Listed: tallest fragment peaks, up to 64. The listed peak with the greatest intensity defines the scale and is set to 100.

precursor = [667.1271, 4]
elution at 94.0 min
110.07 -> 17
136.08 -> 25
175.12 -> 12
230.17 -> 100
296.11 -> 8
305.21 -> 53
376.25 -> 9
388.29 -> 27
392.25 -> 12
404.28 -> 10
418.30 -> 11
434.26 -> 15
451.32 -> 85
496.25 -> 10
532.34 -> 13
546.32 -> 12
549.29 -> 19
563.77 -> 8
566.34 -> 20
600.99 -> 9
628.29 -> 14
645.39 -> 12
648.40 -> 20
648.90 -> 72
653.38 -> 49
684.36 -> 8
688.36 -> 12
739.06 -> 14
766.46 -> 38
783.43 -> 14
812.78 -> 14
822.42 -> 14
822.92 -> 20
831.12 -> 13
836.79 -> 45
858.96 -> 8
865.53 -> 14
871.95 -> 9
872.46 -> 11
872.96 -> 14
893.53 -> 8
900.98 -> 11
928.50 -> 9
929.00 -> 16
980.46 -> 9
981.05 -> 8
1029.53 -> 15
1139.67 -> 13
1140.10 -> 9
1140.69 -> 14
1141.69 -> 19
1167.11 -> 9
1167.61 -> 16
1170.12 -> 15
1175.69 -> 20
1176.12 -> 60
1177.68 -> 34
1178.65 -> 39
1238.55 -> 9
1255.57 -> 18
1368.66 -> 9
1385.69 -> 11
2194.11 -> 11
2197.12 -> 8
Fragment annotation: Y immonium = 136.08; cleaved tag = 305.21; b1 = 434.26; y1 = 451.32; b2 = 549.29; b6++ = 563.77; y2 = 566.34; b9+++ = 600.99; b7++ = 628.29; y3 = 653.38; b3-NH3 = 688.36; b13+++ = 739.06; y4 = 766.46; y5 = 865.53; b9++ = 900.98; b5-NH3 = 980.46; y11++ = 981.05; b7-NH3 = 1238.55; b7 = 1255.57; b8 = 1368.66
Sequence: (+304.21)-EDRYEEEIK(+304.21)VLSDK(+304.21) (0.99)
Modifications: a TMTpro tag on the N-terminus, a TMTpro tag on K9 and a TMTpro tag on K14 | Chemical formula: C99[13C]21H196N22[15N]6O38 | Calculated mass: 2664.4792 Da | Precursor error: +0.0 ppm | Intensity explained: 34% | Backbone bonds with an ion: 11 of 13 | Organism: Homo sapiens

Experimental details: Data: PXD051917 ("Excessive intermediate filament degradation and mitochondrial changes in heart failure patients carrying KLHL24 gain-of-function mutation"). Species: Homo sapiens. Proteolytic enzyme: trypsin. Which instrument and fragmentation? Orbitrap Exploris 480 and HCD.